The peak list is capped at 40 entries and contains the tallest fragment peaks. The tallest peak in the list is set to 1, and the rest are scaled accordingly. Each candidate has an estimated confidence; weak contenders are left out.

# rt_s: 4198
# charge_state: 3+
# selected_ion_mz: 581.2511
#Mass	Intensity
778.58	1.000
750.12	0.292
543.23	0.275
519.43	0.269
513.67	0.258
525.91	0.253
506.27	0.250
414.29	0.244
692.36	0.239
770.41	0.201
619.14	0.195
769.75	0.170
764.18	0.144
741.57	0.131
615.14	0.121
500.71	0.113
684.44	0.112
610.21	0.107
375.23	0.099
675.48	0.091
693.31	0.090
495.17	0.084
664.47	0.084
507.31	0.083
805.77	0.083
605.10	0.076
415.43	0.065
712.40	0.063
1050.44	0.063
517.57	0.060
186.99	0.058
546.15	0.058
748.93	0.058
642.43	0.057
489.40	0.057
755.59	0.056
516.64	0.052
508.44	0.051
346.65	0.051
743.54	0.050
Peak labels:
mz,ion
375.23,y3
506.27,y4
692.36,y5
346.65,y5 2+
750.12,y11 2+
778.58,y12 2+
519.43,y12 3+
543.23,y13 3+
186.99,b2
664.47,b6
1050.44,b9
525.91,b9 2+
619.14,b10 2+
684.44,b11 2+
741.57,b12 2+
805.77,b13 2+
507.31,y4 M+1
693.31,y5 M+1
Assignment: DAGPWHEEQWMNKN
ID confidence: 99%
Mods: none; Elemental formula: C76H104N22O24S; Monoisotopic mass: 1740.7315 Da; Error: +0.0 ppm; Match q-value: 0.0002; Taxon: Schizosaccharomyces pombe; Precursor neutral mass: 1740.731 Da

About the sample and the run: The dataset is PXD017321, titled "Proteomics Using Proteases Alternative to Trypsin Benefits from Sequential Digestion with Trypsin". Sample from Schizosaccharomyces pombe OY26. Sample details: strain: oy26; material: whole cell lysate; extract: in-gel digest with AspN. Protein cleavage by Asp-N. Mass spectrometer: LTQ Orbitrap Elite. Fragmentation method: CID. Fragment m/z values are accurate only to about 0.5.